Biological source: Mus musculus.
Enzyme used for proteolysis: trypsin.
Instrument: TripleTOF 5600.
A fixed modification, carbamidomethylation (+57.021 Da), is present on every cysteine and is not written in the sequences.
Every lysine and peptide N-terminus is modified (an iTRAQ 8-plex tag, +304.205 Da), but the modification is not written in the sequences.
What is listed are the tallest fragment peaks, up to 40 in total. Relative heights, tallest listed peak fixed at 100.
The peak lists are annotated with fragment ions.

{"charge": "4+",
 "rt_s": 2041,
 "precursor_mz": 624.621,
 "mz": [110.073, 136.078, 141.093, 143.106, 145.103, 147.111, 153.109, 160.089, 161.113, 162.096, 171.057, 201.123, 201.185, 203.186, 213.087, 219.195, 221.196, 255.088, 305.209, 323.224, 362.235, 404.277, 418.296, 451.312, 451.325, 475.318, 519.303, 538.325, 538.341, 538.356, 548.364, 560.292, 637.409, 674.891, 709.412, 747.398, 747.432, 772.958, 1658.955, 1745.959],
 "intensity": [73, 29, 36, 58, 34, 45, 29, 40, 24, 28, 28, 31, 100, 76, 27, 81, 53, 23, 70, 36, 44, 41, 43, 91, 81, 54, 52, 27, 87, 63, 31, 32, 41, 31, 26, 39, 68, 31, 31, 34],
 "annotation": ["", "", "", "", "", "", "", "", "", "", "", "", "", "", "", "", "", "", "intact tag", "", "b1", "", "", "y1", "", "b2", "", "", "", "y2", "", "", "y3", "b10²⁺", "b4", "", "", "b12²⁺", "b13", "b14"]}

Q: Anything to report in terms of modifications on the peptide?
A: Negative.

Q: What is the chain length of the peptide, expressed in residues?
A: 18 residues.

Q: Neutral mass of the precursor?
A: A neutral mass of 2494.455 Da follows from (m/z − 1.00728) × 4.

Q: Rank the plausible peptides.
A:
  GLFSAITRPTPVNSLVSK	near certain

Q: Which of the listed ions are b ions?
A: b1, b2, b4, b10, b12, b13 and b14.

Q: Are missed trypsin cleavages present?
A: No site was missed.

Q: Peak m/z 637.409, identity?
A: m/z 637.409 is due to y3, that is, the last 3 residues (VSK), charge 1+.

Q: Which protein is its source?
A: E3 UFM1-protein ligase 1 (Ufl1, Q8CCJ3), residues 192 to 209.